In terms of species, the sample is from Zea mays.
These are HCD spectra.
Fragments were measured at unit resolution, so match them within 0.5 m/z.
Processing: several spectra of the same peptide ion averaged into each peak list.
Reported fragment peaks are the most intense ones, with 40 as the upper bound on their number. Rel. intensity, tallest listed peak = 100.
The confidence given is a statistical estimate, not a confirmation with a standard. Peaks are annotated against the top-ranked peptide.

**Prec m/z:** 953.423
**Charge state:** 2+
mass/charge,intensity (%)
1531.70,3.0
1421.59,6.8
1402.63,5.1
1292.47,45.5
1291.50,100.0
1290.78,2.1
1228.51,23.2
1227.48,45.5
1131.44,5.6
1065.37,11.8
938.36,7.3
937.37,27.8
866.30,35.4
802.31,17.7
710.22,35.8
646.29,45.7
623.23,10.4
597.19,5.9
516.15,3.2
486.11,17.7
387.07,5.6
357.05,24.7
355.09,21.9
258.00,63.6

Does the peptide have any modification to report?
Yes, this peptide has oxidation on M13.

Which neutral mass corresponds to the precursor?
From (m/z − 1.00728) × 2 we get 1904.831 Da.

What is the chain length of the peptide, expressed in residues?
A total of 17 residues.

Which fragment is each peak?
mz,ion
623.23,y5
710.22,y6
866.30,y8
937.37,y9
1065.37,y10
1291.50,y12
646.29,y12^2
258.00,b2
357.05,b3
486.11,b4
597.19,b5-H2O
938.36,y9+i
1292.47,y12+i

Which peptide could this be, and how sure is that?
EQVEEPEQAGVSM[+15.9949]EEAK
Conf.: secure

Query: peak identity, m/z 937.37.
Ion y9 is the peak at m/z 937.37: the last 9 residues (AGVSMEEAK), charge 1+.

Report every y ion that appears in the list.
y5, y6, y8, y9, y10 and y12.